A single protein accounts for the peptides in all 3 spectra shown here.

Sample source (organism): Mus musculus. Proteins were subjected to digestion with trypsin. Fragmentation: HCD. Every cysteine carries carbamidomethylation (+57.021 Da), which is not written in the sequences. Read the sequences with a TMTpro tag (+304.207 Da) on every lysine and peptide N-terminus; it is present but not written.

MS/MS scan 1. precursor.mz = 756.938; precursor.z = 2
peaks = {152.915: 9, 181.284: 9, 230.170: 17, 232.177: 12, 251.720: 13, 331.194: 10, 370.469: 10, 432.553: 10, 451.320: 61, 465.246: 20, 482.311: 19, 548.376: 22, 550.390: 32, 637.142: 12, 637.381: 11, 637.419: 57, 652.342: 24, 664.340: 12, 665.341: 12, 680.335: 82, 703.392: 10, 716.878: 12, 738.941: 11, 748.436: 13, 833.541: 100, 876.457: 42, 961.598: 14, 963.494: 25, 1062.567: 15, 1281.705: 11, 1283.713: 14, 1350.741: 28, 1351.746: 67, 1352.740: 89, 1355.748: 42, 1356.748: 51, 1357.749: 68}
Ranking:
- CSQPVSVK (near certain, 99%)
Assignments: 833.541 [y5], 680.335 [b3], 451.320 [y1], 637.419 [y3], 876.457 [b5], 550.390 [y2], 963.494 [b6], 652.342 [a3], 465.246 [b1], 1062.567 [b7], 961.598 [y6], 748.436 [prec-NH3++]

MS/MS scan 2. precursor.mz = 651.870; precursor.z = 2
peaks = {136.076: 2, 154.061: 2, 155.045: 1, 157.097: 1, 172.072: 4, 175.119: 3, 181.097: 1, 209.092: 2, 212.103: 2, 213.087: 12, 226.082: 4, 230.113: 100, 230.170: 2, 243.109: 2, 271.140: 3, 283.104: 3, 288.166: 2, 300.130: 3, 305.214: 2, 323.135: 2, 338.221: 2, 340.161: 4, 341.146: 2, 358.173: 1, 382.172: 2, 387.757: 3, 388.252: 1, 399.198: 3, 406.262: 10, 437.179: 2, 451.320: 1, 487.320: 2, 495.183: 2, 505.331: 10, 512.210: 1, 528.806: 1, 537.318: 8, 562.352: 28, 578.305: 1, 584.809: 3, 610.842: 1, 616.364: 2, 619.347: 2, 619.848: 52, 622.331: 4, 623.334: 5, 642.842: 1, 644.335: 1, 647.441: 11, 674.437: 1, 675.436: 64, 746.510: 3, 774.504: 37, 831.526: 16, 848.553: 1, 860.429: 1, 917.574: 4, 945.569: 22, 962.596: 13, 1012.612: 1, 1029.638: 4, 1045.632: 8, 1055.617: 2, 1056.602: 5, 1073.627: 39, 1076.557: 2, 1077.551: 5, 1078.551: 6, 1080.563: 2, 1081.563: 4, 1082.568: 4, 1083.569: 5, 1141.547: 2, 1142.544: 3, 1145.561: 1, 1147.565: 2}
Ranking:
- TVGIVGNQPN (near certain, 99%)
Assignments: 230.113 [y2], 675.436 [b4], 1073.627 [b8], 774.504 [b5], 562.352 [b3], 945.569 [b7], 831.526 [b6], 213.087 [y2-NH3], 647.441 [a4], 406.262 [b1], 505.331 [b2], 1045.632 [a8], 1056.602 [b8-NH3], 340.161 [y3-H2O], 917.574 [a7], 172.072 [int GN], 399.198 [int VGNQ], 271.140 [int VGN], 746.510 [a5], 300.130 [int GNQ], 341.146 [y3-NH3], 243.109 [int NQ], 305.214 [tag ion], 1055.617 [b8-H2O], 487.320 [b2-H2O], 212.103 [y2-H2O], 358.173 [y3], 157.097 [int VG], 512.210 [y5-NH3]

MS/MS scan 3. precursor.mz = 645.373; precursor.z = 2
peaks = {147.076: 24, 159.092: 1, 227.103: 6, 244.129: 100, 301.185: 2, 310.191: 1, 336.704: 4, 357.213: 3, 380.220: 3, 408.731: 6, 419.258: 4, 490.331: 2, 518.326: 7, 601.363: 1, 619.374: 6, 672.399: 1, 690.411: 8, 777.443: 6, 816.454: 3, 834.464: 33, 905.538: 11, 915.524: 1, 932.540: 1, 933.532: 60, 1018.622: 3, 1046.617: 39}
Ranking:
- NVTASGVIPQ (near certain, 99%)
Assignments: 244.129 [y2], 933.532 [b7], 1046.617 [b8], 834.464 [b6], 147.076 [y1], 905.538 [a7], 690.411 [b4], 518.326 [b2], 777.443 [b5], 227.103 [y2-NH3], 619.374 [b3], 419.258 [b1], 816.454 [b6-H2O], 357.213 [y3], 1018.622 [a8], 490.331 [a2], 672.399 [b4-H2O], 915.524 [b7-H2O], 601.363 [b3-H2O]

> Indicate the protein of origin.
Propionyl-CoA carboxylase beta chain, mitochondrial (Pccb, Q99MN9).

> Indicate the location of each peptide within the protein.
CSQPVSVK (31-38), NVTASGVIPQ (185-194), TVGIVGNQPN (353-362).

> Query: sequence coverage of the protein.
28 of 541 residues, which is 5%.